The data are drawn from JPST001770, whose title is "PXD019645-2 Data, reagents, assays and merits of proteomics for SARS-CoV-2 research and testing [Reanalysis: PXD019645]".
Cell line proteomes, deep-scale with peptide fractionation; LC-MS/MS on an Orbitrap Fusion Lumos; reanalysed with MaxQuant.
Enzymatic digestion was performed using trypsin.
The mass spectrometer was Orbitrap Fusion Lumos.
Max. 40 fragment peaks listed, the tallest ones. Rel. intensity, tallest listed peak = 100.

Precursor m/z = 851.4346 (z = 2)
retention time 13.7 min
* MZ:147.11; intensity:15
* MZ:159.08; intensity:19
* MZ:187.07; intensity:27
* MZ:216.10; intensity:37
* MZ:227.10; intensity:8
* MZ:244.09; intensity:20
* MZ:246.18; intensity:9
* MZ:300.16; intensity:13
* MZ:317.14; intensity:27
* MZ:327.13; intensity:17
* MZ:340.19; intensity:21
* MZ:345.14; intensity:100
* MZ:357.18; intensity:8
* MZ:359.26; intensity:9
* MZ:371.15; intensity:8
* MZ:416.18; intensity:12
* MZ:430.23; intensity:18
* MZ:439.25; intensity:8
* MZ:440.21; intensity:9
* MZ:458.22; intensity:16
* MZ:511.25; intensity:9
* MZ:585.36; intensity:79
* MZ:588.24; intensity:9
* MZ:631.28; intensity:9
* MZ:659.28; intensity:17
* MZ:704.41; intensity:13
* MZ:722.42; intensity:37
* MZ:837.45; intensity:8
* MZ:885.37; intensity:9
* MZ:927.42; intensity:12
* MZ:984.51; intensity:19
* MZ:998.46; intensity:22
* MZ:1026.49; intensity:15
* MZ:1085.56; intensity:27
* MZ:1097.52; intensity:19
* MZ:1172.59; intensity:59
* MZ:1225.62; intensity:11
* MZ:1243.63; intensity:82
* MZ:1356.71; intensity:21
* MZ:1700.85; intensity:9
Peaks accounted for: y1 at 147.11
Best candidate: VALVDWNLEAGVQC(cam)K
Confidence: 60%
Other contenders: none close